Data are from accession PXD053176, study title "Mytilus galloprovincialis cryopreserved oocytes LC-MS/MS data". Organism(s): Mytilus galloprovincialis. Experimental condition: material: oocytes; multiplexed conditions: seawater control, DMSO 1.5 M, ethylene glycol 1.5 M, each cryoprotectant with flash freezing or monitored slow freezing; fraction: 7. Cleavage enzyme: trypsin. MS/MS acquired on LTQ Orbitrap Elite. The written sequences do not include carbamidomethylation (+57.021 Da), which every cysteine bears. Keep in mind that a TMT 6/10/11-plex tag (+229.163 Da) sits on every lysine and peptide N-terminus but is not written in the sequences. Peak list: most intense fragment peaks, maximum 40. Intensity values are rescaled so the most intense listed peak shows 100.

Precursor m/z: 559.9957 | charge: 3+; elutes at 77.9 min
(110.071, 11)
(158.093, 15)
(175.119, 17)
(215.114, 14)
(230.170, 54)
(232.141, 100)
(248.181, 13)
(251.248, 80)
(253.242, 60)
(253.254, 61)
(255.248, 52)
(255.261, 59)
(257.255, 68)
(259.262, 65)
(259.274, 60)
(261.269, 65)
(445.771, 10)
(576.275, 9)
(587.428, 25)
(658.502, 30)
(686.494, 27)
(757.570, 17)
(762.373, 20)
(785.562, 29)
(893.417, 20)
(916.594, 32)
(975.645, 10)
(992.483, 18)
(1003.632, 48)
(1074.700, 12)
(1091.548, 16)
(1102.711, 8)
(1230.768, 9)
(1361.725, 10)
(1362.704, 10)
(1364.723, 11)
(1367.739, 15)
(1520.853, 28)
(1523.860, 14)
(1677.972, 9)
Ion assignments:
mz,ion
158.09,y1-NH3
175.12,y1
215.11,y2-NH3
230.17,whole tag
232.14,y2
576.28,y5
587.43,b1
658.50,a2
686.49,b2
757.57,a3
762.37,y7
785.56,b3
893.42,y8
916.59,b4
975.65,a5
992.48,y9
1003.63,b5
1091.55,y10
1102.71,b6
1230.77,b7
1677.97,prec
Candidate: KVVMSVQTDGR
Certainty: 90%
Modified residues: only the fixed ones
Calculated monoisotopic mass: 1676.9649 Da
Mass error: +0.2 ppm
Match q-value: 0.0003